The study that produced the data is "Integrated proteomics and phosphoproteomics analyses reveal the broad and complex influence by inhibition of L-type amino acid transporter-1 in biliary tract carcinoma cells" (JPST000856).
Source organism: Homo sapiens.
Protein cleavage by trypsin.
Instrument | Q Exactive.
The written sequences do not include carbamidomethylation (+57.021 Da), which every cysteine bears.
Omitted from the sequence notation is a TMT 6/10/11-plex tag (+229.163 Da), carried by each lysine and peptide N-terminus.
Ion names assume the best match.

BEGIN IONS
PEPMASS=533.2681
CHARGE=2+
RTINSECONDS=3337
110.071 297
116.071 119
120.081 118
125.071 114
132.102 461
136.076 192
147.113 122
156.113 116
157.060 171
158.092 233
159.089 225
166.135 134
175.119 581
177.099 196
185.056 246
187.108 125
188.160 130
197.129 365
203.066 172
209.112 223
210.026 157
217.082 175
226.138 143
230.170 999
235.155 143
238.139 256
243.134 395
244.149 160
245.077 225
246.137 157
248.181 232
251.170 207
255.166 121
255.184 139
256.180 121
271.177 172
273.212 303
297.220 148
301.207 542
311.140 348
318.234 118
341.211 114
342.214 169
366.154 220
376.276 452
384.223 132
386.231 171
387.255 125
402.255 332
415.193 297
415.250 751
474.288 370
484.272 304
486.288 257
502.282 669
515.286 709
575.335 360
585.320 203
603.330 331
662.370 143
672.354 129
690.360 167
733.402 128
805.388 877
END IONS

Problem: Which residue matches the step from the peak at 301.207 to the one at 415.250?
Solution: The difference is 114.043, which corresponds to asparagine (N), residue mass 114.043.

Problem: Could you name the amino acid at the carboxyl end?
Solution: L/I (leucine or isoleucine).

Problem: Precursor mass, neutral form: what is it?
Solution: (m/z − 1.00728) × 2 = 1064.522 Da.

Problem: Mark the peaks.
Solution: 132.10 y1 | 230.17 cleaved tag | 243.13 y2-H2O | 273.21 a1 | 301.21 b1 | 387.26 a2 | 415.25 b2 | 474.29 a3 | 484.27 b3-H2O | 502.28 b3 | 575.34 a4 | 585.32 b4-H2O | 603.33 b4 | 662.37 a5 | 672.35 b5-H2O | 690.36 b5 | 805.39 b6

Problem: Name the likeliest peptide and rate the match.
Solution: ANSTSDEL (confidence 99%)

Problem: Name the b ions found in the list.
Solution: b1, b2, b3, b4, b5 and b6.

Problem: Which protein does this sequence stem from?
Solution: Multiple inositol polyphosphate phosphatase 1 (MINPP1, Q9UNW1), residues 480 to 487.

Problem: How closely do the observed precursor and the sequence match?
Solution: The calculated m/z equals 533.2667; accordingly, the error equals +2.6 ppm.